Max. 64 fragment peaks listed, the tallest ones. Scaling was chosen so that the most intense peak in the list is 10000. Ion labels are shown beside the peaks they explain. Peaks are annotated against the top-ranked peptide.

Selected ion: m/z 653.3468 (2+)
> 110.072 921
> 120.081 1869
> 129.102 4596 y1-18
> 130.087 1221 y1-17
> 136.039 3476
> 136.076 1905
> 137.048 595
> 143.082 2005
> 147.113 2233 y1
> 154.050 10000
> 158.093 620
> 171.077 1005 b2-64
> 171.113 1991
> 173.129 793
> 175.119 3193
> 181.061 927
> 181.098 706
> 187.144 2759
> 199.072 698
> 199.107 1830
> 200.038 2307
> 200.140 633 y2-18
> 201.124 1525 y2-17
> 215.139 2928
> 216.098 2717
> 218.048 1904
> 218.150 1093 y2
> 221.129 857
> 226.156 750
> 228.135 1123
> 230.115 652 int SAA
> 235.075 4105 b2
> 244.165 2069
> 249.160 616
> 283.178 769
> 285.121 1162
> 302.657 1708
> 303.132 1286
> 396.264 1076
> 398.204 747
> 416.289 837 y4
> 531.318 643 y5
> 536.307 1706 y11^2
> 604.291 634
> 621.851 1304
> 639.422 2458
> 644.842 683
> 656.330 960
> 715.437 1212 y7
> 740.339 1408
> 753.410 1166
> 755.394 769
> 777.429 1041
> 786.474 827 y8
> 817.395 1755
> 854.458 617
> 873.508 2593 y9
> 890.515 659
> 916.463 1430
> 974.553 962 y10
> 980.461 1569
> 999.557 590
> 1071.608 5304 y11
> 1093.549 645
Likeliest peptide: SM(ox)PTSAALDVVAK (90%)
PTMs: oxidation on M2; Formula: C55H96N14O20S; Precursor error: +11.1 ppm; Backbone bonds with an ion: 9 of 12; Protein match: phosphoglucomutase (alpha-D-glucose-1,6-bisphosphate-dependent) (LOC100841901, A0A0Q3JNU4); Residues: 410-422; Taxon: Brachypodium distachyon; Residues the ladder does not order: S1-M2, A7-L8

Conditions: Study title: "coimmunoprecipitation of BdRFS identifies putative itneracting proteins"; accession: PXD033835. Organism: Brachypodium distachyon. Conditions of this sample: material: leaf; health: healthy; extract: co-immunoprecipitation eluate, in-gel trypsin digest. enzyme=trypsin. Instrument and fragmentation method: Q Exactive HF, HCD.